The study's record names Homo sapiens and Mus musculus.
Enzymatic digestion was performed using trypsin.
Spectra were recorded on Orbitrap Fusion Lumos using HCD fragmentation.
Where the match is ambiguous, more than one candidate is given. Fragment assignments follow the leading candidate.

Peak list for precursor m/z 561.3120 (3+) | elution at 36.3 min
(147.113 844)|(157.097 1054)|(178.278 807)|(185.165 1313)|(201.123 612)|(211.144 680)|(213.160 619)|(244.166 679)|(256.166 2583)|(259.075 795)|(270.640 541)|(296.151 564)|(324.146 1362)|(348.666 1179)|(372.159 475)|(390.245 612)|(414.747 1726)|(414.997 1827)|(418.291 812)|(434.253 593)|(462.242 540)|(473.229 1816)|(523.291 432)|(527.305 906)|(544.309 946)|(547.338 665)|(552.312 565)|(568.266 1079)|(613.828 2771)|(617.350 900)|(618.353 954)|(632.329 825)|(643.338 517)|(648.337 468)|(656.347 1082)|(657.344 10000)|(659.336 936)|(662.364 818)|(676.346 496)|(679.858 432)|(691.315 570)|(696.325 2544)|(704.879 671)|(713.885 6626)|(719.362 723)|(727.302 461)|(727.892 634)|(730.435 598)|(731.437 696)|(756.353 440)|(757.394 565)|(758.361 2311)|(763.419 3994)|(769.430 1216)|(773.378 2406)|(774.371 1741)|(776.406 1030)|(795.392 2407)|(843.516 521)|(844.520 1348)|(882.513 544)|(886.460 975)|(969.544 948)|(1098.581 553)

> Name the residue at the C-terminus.
K, that is, lysine.

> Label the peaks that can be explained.
147.113: y1 +K, 390.245: y3 +SR, 527.305: y4 +H, 656.347: y5 +E, 769.430: y6 +L, 882.513: y7 +L, 969.544: y8 +S, 1098.581: y9 +E, 613.828: y11++ +GA, 657.344: y12++ +S, 713.885: y13++ +L, 763.419: y14++ +V, 157.097: b2 +GV, 256.166: b3 +V, 648.337: y12-H2O++, 704.879: y13-H2O++, 185.165: internal VL-CO, 201.123: internal LS, 213.160: internal VL

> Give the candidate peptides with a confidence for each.
1) GVVLSGAESLLEHSRK, near certain, 99%
Probable second peptide in the scan: RAMNLGDFNDIMRK (3+, m/z 560.95): 434.253: y3, 473.229: b4, 547.338: y4, 643.338: b6, 662.364: y5, 758.361: b7, 776.406: y6